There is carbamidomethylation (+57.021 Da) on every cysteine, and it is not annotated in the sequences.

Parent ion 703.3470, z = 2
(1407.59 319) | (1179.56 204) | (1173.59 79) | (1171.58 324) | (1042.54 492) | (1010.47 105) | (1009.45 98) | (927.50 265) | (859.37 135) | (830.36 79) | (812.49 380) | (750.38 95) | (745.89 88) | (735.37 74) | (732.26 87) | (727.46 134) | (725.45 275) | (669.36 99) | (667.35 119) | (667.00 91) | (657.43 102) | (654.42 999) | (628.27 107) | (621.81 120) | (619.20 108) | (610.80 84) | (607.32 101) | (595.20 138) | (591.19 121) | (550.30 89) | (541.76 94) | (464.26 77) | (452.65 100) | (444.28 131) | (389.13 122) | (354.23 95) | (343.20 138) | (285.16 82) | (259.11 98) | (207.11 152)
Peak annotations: 444.28 y4, 654.42 y6 +PL, 725.45 y7 +A, 812.49 y8 +S, 927.50 y9 +D, 464.26 y9(2+), 1042.54 y10 +D, 1171.58 y11 +E, 207.11 a2, 389.13 internal DDSA
Candidate sequences:
1. SFEDDSAPLSPLK (confidence 99%)
Molecular formula: C62H96N14O23; Theoretical neutral mass: 1404.6773 Da; Precursor mass error: +1.5 ppm; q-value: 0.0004; Source protein: Gamma-adducin (Add3, Q9QYB5); Position in protein: 414-426; Neutral mass: 1404.679 Da; Specificity: one end was not made by the enzyme; Order not shown by the fragments: S1-F2, P8-L9, S10-K13

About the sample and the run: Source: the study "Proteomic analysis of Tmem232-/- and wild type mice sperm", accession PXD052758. Sample species: Mus musculus. Sample details: material: sperm from caudal epididymis; time: 8 weeks old; multiplexed genotypes: Tmem232 knockout and wild type. Proteins were cut into peptides with trypsin. Instrument | timsTOF Pro. Charge deconvolution was applied to those fragments whose charge was readable.